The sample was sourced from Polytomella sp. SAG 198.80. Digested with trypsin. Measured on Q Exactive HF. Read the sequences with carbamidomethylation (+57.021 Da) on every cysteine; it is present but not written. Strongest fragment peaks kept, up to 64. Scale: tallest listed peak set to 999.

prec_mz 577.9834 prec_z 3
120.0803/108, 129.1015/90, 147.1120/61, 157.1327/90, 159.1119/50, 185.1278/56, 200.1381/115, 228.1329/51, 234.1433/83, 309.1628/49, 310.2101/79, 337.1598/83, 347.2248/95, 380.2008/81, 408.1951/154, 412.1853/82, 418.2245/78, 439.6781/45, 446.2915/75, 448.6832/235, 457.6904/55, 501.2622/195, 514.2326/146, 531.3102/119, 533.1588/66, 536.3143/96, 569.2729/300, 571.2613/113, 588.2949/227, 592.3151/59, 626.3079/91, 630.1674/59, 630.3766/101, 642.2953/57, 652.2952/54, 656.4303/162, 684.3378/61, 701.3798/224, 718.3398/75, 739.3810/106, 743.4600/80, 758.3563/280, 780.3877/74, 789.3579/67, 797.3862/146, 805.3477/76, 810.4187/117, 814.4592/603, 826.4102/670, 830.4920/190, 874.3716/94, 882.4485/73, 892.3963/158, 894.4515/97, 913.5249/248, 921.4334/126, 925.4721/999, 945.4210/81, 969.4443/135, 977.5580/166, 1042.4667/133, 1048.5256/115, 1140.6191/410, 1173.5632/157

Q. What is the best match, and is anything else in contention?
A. LAAAGHAYFSSPLVLSK
Posterior probability: 99%
Other candidates: nothing close

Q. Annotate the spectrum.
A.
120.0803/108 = imm. F, 129.1015/90 = y1-H2O+, 147.1120/61 = y1+, 157.1327/90 = a2+, 159.1119/50 = none, 185.1278/56 = b2+, 200.1381/115 = none, 228.1329/51 = none, 234.1433/83 = y2+, 309.1628/49 = none, 310.2101/79 = none, 337.1598/83 = none, 347.2248/95 = y3+, 380.2008/81 = none, 408.1951/154 = none, 412.1853/82 = none, 418.2245/78 = none, 439.6781/45 = none, 446.2915/75 = y4+, 448.6832/235 = none, 457.6904/55 = none, 501.2622/195 = none, 514.2326/146 = none, 531.3102/119 = none, 533.1588/66 = none, 536.3143/96 = none, 569.2729/300 = none, 571.2613/113 = none, 588.2949/227 = none, 592.3151/59 = b7+, 626.3079/91 = none, 630.1674/59 = none, 630.3766/101 = none, 642.2953/57 = none, 652.2952/54 = none, 656.4303/162 = y6+, 684.3378/61 = none, 701.3798/224 = none, 718.3398/75 = none, 739.3810/106 = none, 743.4600/80 = y7+, 758.3563/280 = none, 780.3877/74 = none, 789.3579/67 = none, 797.3862/146 = none, 805.3477/76 = none, 810.4187/117 = none, 814.4592/603 = none, 826.4102/670 = none, 830.4920/190 = y8+, 874.3716/94 = none, 882.4485/73 = none, 892.3963/158 = none, 894.4515/97 = none, 913.5249/248 = none, 921.4334/126 = none, 925.4721/999 = none, 945.4210/81 = none, 969.4443/135 = none, 977.5580/166 = y9+, 1042.4667/133 = none, 1048.5256/115 = none, 1140.6191/410 = y10+, 1173.5632/157 = b12+

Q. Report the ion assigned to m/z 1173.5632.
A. For m/z 1173.5632, the assignment is b12+: the first 12 residues (LAAAGHAYFSSP), charge 1+.

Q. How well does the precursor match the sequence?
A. Compared with the calculated m/z (577.9858), the error amounts to -4.1 ppm.

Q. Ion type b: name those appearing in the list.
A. b2, b7 and b12.

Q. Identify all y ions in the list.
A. y1, y2, y3, y4, y6, y7, y8, y9 and y10.